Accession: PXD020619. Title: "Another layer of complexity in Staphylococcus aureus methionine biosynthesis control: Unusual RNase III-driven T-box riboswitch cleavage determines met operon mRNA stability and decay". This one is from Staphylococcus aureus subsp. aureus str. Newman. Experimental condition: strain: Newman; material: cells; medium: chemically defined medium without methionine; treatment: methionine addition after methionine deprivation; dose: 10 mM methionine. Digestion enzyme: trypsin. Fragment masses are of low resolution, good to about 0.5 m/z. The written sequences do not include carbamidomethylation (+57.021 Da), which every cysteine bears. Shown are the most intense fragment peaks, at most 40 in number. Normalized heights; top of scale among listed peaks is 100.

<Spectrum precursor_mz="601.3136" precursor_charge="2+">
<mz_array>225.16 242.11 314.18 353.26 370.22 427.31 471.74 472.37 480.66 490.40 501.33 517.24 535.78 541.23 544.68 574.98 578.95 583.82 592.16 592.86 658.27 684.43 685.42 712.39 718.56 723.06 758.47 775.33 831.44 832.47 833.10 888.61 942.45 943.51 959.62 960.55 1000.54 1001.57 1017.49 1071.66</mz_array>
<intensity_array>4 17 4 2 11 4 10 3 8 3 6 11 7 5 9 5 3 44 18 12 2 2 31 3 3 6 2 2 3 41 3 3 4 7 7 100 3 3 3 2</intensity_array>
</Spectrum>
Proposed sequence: LQQFSGNLER[Label:13C(6)15N(4)] (secure, 99%)
Elemental formula: C45[13C]6H82N12[15N]4O17
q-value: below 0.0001
Protein's organism: Staphylococcus aureus
Order taken from the database: S5-G6
Marked peaks:
y8 960.55
y7 832.47
y6 685.42
prec-H2O²⁺ 592.16
b2 242.11
b4 517.24
b3 370.22
y8-H2O²⁺ 471.74
y9²⁺ 544.68
y8²⁺ 480.66
y8-NH3 943.51
y9-H2O²⁺ 535.78
y4 541.23
b2-NH3 225.16
y8-H2O 942.45
y2 314.18
y3 427.31
b9 1017.49
b8 888.61
b9-NH3 1000.54
b3-NH3 353.26
b7-NH3 758.47
b7 775.33